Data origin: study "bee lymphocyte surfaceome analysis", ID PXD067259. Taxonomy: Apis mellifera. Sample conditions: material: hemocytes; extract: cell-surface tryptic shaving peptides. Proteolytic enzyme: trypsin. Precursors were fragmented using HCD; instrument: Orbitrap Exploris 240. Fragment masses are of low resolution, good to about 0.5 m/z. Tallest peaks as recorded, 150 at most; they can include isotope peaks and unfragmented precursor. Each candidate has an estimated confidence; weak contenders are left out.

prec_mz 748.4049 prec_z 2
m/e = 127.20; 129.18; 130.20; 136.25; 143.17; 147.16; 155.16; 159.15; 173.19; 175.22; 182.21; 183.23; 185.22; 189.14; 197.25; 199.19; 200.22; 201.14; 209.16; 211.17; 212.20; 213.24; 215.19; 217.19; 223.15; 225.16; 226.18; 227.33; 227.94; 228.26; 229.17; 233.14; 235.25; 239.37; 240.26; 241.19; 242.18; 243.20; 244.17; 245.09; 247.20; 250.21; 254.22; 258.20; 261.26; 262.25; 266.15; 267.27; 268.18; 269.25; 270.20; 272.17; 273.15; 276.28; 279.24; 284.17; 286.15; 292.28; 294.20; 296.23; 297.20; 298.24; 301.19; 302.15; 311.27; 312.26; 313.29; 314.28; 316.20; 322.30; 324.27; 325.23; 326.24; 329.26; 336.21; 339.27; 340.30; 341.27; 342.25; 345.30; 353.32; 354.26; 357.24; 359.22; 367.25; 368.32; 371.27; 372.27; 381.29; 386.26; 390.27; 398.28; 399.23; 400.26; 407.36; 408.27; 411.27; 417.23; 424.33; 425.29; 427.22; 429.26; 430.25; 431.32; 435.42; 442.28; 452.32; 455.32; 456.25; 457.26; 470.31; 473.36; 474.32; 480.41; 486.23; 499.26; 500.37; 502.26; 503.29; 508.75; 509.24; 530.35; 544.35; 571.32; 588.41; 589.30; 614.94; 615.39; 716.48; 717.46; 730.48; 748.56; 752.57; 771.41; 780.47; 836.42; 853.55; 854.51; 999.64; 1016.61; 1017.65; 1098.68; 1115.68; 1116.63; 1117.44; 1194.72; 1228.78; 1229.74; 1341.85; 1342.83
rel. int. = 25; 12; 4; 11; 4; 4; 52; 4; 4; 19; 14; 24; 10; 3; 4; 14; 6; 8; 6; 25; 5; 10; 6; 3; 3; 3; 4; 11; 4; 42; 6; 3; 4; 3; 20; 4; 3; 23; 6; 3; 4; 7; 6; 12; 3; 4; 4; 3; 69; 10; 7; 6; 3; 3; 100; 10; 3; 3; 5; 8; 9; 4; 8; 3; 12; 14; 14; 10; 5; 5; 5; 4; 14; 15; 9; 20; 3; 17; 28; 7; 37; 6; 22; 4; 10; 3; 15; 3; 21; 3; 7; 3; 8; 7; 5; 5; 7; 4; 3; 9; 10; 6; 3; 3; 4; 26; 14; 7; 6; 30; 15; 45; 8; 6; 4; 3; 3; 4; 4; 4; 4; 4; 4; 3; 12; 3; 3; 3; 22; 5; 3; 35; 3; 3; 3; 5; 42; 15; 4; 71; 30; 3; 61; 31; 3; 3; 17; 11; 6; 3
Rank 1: GPLIVYHQDQGIR
Reliability: high
Matched intensity: 41%; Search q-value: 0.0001; Protein: 60S ribosomal protein L4 (LOC408526, A0A7M7MUI0); Position in protein: 208-220; Stretches of unproven order: G1-P2, G11-I12
Labelled peaks: y1 175.22 | y3 345.30 | y4 473.36 | y5 588.41 | y6 716.48 | y7 853.55 | y7++ 427.22 | y8 1016.61 | y9 1115.68 | y10 1228.78 | y11 1341.85 | b2 155.16 | b3 268.18 | b4 381.29 | b5 480.41 | b7 780.47 | y4-H2O 455.32 | b3-H2O 250.21 | a2 127.20 | a3 240.26 | a4 353.32 | a5 452.32 | a7 752.57 | immonium Y 136.25 | y4 iso1 474.32 | y5 iso1 589.30 | y6 iso1 717.46 | y7 iso1 854.51 | y8 iso1 1017.65 | y9 iso1 1116.63 | y10 iso1 1229.74 | y11 iso1 1342.83